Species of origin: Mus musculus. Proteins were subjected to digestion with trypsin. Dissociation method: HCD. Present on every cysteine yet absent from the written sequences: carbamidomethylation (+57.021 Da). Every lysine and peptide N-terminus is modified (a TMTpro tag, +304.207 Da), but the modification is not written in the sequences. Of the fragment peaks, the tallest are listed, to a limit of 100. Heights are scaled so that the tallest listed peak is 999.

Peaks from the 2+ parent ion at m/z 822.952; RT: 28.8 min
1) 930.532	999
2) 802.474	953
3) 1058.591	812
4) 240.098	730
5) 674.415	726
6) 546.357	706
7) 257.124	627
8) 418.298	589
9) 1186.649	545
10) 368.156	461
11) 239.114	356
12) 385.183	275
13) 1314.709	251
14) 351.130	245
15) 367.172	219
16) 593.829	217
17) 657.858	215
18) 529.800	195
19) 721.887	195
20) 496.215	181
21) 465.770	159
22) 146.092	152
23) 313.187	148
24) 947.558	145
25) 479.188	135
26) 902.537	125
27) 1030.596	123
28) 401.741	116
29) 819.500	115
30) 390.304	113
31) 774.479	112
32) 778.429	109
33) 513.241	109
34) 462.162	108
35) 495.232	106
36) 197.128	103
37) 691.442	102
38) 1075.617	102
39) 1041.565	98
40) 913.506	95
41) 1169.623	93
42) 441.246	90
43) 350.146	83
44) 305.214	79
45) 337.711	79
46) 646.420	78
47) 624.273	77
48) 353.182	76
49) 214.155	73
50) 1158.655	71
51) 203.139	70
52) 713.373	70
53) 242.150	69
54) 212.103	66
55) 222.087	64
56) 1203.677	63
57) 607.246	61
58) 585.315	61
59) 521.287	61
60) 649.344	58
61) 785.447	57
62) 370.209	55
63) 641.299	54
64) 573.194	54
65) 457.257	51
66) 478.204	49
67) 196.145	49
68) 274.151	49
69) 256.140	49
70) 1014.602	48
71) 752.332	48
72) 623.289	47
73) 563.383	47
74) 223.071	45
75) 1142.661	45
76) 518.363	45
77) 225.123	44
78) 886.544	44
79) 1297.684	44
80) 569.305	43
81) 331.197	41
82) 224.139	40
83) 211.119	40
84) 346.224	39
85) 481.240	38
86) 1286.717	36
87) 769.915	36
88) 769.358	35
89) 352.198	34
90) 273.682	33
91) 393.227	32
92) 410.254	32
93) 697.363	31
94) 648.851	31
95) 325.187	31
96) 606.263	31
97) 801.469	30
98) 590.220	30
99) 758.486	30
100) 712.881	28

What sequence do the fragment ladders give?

The precursor at m/z 822.952, charge 2+, has a neutral mass of 1643.889 Da.

With a proton (1.007) as the starting point, the b ladder from the N-terminus reads:
b1 418.298: +417.291 = L/I with the terminal +304.21
b2 546.357: +128.059 = Q
b3 674.415: +128.058 = Q
b4 802.474: +128.059 = Q
b5 930.532: +128.058 = Q
b6 1058.591: +128.059 = Q
b7 1186.649: +128.058 = Q
b8 1314.709: +128.060 = Q
What remains between the final b ion and the whole peptide (MH+, less water)? 312.18 = residues not identified by this step

What the steps support is LQQQQQQQ<312.18>; they leave the rest open. Read L as L or I.

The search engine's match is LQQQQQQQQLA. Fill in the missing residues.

Gap 312.18 -> QLA (312.180)
Whole peptide: calculated 1643.892 Da, measured 1643.889.

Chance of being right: 0.99
Peak labels: 203.14 (y2+) | 214.16 (QL-CO internal) | 242.15 (QL internal) | 257.12 (QQ internal) | 305.21 (cleaved tag) | 313.19 (y3-H2O+) | 331.20 (y3+) | 370.21 (QQL internal) | 385.18 (QQQ internal) | 390.30 (a1+) | 418.30 (b1+) | 441.25 (y4-H2O+) | 513.24 (QQQQ internal) | 518.36 (a2+) | 546.36 (b2+) | 646.42 (a3+) | 674.42 (b3+) | 774.48 (a4+) | 785.45 (b4-NH3+) | 802.47 (b4+) | 902.54 (a5+) | 913.51 (b5-NH3+) | 930.53 (b5+) | 1030.60 (a6+) | 1041.57 (b6-NH3+) | 1058.59 (b6+) | 1158.66 (a7+) | 1169.62 (b7-NH3+) | 1186.65 (b7+) | 1286.72 (a8+) | 1297.68 (b8-NH3+) | 1314.71 (b8+)